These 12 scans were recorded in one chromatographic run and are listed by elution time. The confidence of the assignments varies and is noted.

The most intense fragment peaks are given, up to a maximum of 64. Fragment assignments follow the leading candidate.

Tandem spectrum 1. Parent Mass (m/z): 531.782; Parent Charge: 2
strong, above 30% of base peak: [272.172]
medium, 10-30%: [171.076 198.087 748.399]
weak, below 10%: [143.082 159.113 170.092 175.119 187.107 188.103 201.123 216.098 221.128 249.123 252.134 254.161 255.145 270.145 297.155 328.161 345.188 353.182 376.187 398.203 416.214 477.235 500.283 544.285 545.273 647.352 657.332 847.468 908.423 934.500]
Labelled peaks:
ion	m/z
y1	175.119
y2	272.172
y4	500.283
y5	647.352
y6	748.399
y7	847.468
y8	934.500
b2	216.098
b4	416.214
y2-H2O	254.161
y2-NH3	255.145
b2-H2O	198.087
b3-H2O	297.155
b4-H2O	398.203
b5-H2O	545.273
a2	188.103
internal SV-CO	159.113
internal SV	187.107
internal VT	201.123
internal TF-CO	221.128
internal TF	249.123
internal FLD	376.187
internal TFLD	477.235
First choice: [+57.0215]-ASVTFLDPR, 0.90
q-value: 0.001
Organism: Homo sapiens
Precursor neutral mass: 1061.549 Da

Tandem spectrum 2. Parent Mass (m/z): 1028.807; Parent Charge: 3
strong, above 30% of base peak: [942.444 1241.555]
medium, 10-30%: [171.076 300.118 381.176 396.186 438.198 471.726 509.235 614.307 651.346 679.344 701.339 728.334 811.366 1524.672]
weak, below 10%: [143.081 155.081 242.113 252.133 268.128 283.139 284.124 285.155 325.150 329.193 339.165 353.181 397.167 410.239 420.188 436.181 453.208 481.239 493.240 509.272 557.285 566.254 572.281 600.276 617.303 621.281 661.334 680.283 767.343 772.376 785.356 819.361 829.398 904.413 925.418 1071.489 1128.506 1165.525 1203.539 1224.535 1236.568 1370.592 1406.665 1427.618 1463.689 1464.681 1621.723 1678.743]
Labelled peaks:
ion	m/z
y3	329.193
y5	557.285
y6	614.307
y7	701.339
y8	772.376
y9	829.398
y10	942.444
y10²⁺	471.726
y11	1071.489
y12	1128.506
y13	1241.555
y13²⁺	621.281
y14	1370.592
y15	1427.618
y16	1524.672
y17	1621.723
y17²⁺	811.366
y18	1678.743
y25²⁺	1203.539
b8	679.344
b15	1406.665
b16	1463.689
y10-NH3	925.418
y13-NH3	1224.535
b8-H2O	661.334
a8	651.346
internal P[+15.9949]G-CO	143.081
internal GP	155.081
internal P[+15.9949]G	171.076
internal P[+15.9949]GA	242.113
internal GPP	252.133
internal P[+15.9949]GP	268.128
internal GPQ	283.139
internal PGE	284.124
internal GEP[+15.9949]	300.118
internal GPP[+15.9949]G	325.150
internal PP[+15.9949]GA	339.165
internal P[+15.9949]GPP[+15.9949]	381.176
internal P[+15.9949]GPQ	396.186
internal P[+15.9949]GPP[+15.9949]G	438.198
internal P[+15.9949]GPQG	453.208
internal P[+15.9949]GPP[+15.9949]GA	509.235
internal P[+15.9949]GPQGF	600.276
b16 13C	1464.681
First choice: GLP[+15.9949]GPP[+15.9949]GAP[+15.9949]GPQGFQGPPGEP[+15.9949]GEP[+15.9949]GASGPMGPR, 0.70
Precursor neutral mass: 3083.399 Da

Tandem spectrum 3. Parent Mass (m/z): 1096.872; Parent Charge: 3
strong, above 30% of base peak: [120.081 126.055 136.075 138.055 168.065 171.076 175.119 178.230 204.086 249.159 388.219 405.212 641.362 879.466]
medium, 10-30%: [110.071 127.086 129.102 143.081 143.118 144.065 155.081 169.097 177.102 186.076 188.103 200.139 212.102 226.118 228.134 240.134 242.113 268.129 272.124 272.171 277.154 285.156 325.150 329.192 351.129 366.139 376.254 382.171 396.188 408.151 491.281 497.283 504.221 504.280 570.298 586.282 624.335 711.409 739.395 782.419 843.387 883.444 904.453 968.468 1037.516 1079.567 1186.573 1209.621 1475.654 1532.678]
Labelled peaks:
ion	m/z
y3	376.254
y4	491.281
y7	782.419
y8	879.466
y10	1186.573
y13	1475.654
y14	1532.678
b2	277.154
b3	405.212
b4	504.280
y1-H2O	129.102
a2	249.159
internal PPGHN[+0.9840]	504.221
imm H	110.071
imm F	120.081
imm Y	136.075
First choice: YIQVVYLHNNNISVVGSSDFC[+57.0215]PPGHN[+0.9840]TKK, 0.90
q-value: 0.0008
Organism: Homo sapiens
Precursor neutral mass: 3287.594 Da

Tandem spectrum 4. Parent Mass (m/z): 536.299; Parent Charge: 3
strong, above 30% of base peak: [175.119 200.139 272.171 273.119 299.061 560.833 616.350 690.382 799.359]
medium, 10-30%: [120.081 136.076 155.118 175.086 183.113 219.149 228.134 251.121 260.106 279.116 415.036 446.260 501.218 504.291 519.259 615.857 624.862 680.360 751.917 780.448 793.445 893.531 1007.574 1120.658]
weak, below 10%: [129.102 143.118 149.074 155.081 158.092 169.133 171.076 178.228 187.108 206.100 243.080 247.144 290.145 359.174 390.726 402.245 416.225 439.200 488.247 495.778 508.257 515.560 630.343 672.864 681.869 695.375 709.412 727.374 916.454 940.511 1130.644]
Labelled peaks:
ion	m/z
y1	175.119
y5	709.412
y6	780.448
y6²⁺	390.726
y7	893.531
y8	1007.574
y8²⁺	504.291
y9	1120.658
y9²⁺	560.833
y10²⁺	624.862
y11²⁺	690.382
b2	228.134
b3	359.174
y1-NH3	158.092
y8-NH3²⁺	495.778
y10-NH3²⁺	616.350
y11-NH3²⁺	681.869
a2	200.139
internal MQ	260.106
First choice: NLMQLNLAH[+57.0215]NILR, 0.70
Precursor neutral mass: 1605.875 Da

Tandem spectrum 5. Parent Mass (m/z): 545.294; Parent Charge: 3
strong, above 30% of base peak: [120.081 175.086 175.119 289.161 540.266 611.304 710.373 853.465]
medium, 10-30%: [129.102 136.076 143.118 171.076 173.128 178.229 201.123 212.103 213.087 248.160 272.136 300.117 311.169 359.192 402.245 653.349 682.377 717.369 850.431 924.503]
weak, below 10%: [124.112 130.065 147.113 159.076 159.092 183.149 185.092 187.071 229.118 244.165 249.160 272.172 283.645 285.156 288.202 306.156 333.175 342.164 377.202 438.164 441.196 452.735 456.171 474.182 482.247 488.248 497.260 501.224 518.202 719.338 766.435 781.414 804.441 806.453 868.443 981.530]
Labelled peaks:
ion	m/z
y1	147.113
y2	248.160
y3	377.202
y4	540.266
y5	653.349
y6	766.435
y7	853.465
y8	924.503
b3	497.260
b4	611.304
b4²⁺	306.156
b5	710.373
b6	781.414
b7	868.443
b8	981.530
y1-H2O	129.102
y3-H2O	359.192
b7-H2O	850.431
a5	682.377
internal AS	159.076
internal SL-CO	173.128
internal SL	201.123
internal NVA	285.156
imm Y	136.076
imm W	159.092
First choice: [+57.0215]-RPWNVASLIYETK, 0.65
Precursor neutral mass: 1632.860 Da

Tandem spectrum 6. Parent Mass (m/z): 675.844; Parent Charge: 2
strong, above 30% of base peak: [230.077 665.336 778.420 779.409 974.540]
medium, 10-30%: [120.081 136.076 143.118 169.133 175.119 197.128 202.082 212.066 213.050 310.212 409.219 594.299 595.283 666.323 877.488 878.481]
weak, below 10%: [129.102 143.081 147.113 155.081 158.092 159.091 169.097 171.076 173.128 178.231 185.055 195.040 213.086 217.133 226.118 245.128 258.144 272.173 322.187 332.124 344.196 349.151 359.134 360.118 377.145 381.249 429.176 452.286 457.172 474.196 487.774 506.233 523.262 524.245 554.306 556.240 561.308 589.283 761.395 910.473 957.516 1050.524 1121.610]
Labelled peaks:
ion	m/z
y1	175.119
y2	322.187
y3	409.219
y4	523.262
y5	594.299
y6	665.336
y7	778.420
y8	877.488
y9	974.540
y9²⁺	487.774
y10	1121.610
y10²⁺	561.308
b2	230.077
b3	377.145
b4	474.196
y1-NH3	158.092
y4-NH3	506.233
y7-NH3	761.395
y9-NH3	957.516
b2-H2O	212.066
b2-NH3	213.050
b3-H2O	359.134
b3-NH3	360.118
b4-NH3	457.172
b5-NH3	556.240
a2	202.082
a3	349.151
internal AA	143.081
internal PV-CO	169.133
internal PV	197.128
internal FP-CO	217.133
internal FP	245.128
internal PVL	310.212
internal FPV	344.196
internal PVLA	381.249
internal PVLAA	452.286
imm F	120.081
First choice: NN[+0.9840]FPVLAANSFR, 0.80; alternatively N[+0.9840]NFPVLAANSFR, 0.20
Localization is not certain.
Organism: Homo sapiens
Precursor neutral mass: 1349.673 Da

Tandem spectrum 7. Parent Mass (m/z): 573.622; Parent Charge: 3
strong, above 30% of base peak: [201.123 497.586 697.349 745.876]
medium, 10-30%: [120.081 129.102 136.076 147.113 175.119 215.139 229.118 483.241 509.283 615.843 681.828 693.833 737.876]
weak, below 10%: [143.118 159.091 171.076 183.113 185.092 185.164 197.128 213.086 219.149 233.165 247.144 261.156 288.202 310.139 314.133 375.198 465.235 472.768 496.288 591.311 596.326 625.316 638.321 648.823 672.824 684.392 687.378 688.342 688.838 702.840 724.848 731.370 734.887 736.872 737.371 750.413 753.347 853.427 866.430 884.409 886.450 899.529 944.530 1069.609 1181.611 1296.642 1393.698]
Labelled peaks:
ion	m/z
y1	147.113
y2	261.156
y3	375.198
y6	753.347
y7	866.430
y10	1181.611
y10²⁺	591.311
y11	1296.642
y11²⁺	648.823
y12	1393.698
y12²⁺	697.349
y12³⁺	465.235
y13²⁺	745.876
y13³⁺	497.586
b2	229.118
b8	853.427
y1-H2O	129.102
y12-H2O²⁺	688.342
y12-NH3²⁺	688.838
y13-H2O²⁺	736.872
a2	201.123
internal PD-CO	185.092
internal TL-H2O	197.128
internal PD	213.086
internal TL	215.139
internal PPD	310.139
internal PDT	314.133
internal PPDTTL	625.316
y13-H2O²⁺ 13C	737.371
First choice: DLPPDTTLLDLQNNK with a sodium ion in place of a proton (+21.982 Da); the site is not settled, 0.90
Organism: Homo sapiens
Precursor neutral mass: 1717.844 Da

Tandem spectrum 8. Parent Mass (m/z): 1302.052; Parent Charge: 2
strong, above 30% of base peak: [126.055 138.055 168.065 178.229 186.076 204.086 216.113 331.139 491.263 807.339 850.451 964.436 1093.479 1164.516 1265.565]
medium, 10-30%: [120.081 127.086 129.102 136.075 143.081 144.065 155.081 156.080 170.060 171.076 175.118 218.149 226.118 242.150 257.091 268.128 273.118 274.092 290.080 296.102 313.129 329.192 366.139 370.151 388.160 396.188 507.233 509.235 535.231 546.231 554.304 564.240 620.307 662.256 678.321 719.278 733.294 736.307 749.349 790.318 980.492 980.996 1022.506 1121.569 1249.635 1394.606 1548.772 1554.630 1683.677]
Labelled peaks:
ion	m/z
y2	218.149
y4	491.263
y5	620.307
y6	749.349
y8	964.436
y9	1093.479
y10	1164.516
y11	1265.565
y12	1394.606
y13	1554.630
y14	1683.677
b2	331.139
b3	388.160
b4	535.231
b7	736.307
b8	807.339
y1-H2O	129.102
b2-H2O	313.129
b3-H2O	370.151
a1	216.113
a4	507.233
internal GAI	242.150
internal SGGA	273.118
imm F	120.081
First choice: [+57.0215]-WSGFSGGAIEC[+57.0215]ETAENTEEC[+57.0215]IAK, 0.65
Precursor neutral mass: 2602.089 Da

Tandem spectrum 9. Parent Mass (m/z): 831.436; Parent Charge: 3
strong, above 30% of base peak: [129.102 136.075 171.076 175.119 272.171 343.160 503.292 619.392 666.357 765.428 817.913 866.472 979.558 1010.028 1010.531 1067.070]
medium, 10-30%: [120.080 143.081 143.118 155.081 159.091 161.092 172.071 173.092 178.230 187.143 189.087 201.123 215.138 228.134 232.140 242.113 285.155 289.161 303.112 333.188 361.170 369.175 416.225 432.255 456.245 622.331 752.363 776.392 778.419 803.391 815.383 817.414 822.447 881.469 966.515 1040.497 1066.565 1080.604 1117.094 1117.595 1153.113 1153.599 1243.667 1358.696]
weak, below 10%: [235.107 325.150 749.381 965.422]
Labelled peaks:
ion	m/z
y1	175.119
y2	232.140
y3	333.188
y4	432.255
y5	503.292
y6	666.357
y7	765.428
y8	866.472
y9	979.558
y10	1080.604
y11	1243.667
y11²⁺	622.331
y15²⁺	817.414
y16²⁺	881.469
y18²⁺	966.515
y19²⁺	1010.028
y20²⁺	1066.565
y21²⁺	1117.094
b2	189.087
b4	361.170
b2-H2O	171.076
b3-H2O	242.113
b4-H2O	343.160
b5-H2O	456.245
a2	161.092
internal PG	155.081
internal TA	173.092
internal TI-CO	187.143
internal IS	201.123
internal TI	215.138
internal YA	235.107
imm Y	136.075
y15²⁺ 13C	817.913
y19²⁺ 13C	1010.531
y20²⁺ 13C	1067.070
y21²⁺ 13C	1117.595
First choice: STATISGLKPGVDYTITVYAVTGR + a sodium ion in place of a proton (+21.982 Da) (site open), 0.90
Organism: Homo sapiens
Precursor neutral mass: 2491.286 Da

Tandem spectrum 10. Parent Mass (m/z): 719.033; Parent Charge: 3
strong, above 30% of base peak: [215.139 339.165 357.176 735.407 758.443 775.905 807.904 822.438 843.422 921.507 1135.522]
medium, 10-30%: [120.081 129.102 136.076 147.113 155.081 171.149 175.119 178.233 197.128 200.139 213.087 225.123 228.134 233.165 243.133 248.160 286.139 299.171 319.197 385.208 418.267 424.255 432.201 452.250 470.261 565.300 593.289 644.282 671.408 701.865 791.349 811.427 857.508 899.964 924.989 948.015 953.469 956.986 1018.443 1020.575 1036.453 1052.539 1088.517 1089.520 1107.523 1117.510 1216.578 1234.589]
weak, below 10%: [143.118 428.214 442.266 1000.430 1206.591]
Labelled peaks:
ion	m/z
y1	147.113
y2	248.160
y3	319.197
y4	418.267
y5	565.300
y7	735.407
y8	822.438
y9	921.507
y10	1020.575
y16²⁺	807.904
y17²⁺	843.422
y18²⁺	899.964
y19²⁺	956.986
b2	243.133
b3	357.176
b4	470.261
b10	1036.453
b11	1135.522
b12	1234.589
y1-H2O	129.102
y7-CH4SO	671.408
y8-CH4SO	758.443
y9-CH4SO	857.508
y16-CH4SO²⁺	775.905
y17-CH4SO²⁺	811.427
y19-CH4SO²⁺	924.989
b2-H2O	225.123
b3-H2O	339.165
b4-H2O	452.250
b10-H2O	1018.443
b11-H2O	1117.510
b12-H2O	1216.578
a2	215.139
a4	442.266
a11	1107.523
a12	1206.591
internal IN-CO	200.139
internal IN	228.134
internal NLA	299.171
First choice: EINLAPDSSSVVVSGLM[+15.9949]VATK + a sodium ion in place of a proton (+21.982 Da) (site open), 0.90
Organism: Homo sapiens
Precursor neutral mass: 2154.077 Da

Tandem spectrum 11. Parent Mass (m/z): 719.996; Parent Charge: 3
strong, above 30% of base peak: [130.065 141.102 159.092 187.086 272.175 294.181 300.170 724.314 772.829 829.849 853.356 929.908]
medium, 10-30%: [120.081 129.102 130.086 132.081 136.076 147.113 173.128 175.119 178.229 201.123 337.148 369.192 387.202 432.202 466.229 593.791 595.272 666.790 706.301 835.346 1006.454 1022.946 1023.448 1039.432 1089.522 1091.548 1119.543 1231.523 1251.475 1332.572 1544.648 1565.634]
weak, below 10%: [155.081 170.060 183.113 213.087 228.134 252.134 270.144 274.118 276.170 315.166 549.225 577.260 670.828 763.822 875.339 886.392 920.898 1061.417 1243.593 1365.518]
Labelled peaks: -
First choice: unknown
Precursor neutral mass: 2156.966 Da

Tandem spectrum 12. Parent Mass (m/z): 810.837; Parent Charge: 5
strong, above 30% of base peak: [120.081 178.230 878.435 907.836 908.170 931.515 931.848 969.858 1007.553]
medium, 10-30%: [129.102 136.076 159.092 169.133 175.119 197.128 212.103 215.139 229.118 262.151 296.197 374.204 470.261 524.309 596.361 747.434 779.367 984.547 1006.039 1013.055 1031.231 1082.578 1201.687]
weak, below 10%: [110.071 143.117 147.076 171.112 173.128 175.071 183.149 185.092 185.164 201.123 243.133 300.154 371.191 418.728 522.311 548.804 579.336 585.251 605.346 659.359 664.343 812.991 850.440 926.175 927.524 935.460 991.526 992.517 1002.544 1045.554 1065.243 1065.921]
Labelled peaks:
ion	m/z
y1	175.119
y5	596.361
y9²⁺	548.804
y10²⁺	605.346
y24³⁺	907.836
y25³⁺	931.515
y26³⁺	969.858
y27³⁺	1007.553
y28³⁺	1031.231
b2	175.071
b4	371.191
b5	470.261
y5-NH3	579.336
a2	147.076
internal PVV	296.197
internal IDA	300.154
internal PVVID	524.309
imm F	120.081
imm W	159.092
y24³⁺ 13C	908.170
y25³⁺ 13C	931.848
First choice: SSPVVIDASTAIDAPSNLRFLATTPNSLLVSWQPPRAR selected as M+2, 0.85
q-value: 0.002
Organism: Homo sapiens
Precursor neutral mass: 4049.149 Da (M+2 peak)

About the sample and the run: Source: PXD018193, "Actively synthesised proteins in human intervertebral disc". Origin (species): Homo sapiens. Sample conditions: material: annulus fibrosus; treatment: ex vivo explant culture with heavy arginine and lysine in hypoxia (1% oxygen); time: 7 days; medium: arginine- and lysine-free alpha-MEM with 10% dialysed FBS, Arg6 and Lys4. Peptides were generated by digestion with trypsin. Instrument: Orbitrap Fusion Lumos (fragmentation by HCD).